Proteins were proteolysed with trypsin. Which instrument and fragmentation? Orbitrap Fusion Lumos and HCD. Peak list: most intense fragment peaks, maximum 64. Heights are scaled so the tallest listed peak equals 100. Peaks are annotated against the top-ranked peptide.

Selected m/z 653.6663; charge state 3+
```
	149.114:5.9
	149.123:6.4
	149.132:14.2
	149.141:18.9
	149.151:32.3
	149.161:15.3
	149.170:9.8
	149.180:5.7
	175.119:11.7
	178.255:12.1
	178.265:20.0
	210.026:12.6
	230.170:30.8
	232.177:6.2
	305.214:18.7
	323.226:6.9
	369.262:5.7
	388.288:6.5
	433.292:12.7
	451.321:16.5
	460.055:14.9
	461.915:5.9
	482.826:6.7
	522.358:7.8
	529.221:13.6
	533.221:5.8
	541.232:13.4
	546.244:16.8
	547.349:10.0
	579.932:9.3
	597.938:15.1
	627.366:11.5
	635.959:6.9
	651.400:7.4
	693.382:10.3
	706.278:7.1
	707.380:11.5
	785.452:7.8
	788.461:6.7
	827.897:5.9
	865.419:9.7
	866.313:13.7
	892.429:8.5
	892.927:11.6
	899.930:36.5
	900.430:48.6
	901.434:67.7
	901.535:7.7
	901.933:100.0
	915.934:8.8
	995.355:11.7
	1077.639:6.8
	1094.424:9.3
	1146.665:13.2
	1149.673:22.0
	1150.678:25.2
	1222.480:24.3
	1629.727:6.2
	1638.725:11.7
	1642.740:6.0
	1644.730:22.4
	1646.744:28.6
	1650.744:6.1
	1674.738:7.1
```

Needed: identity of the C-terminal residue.
R = arginine.

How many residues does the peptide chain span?
It has 11 residues.

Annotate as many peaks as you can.
* 175.119 = y1
* 546.244 = y4
* 706.278 = y5
* 866.313 = y6
* 995.355 = y7
* 1094.424 = y8
* 1222.480 = y10
* 369.262 = b1^2+
* 433.292 = b3^2+
* 482.826 = b4^2+
* 547.349 = b5^2+
* 627.366 = b6^2+
* 707.380 = b7^2+
* 529.221 = y4-NH3
* 305.214 = tag ion

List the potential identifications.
{"(tmtpro)-K(tmtpro)GAVEC(cam)C(cam)PNC(cam)R": 0.99}

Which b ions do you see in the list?
b1, b3, b4, b5, b6 and b7.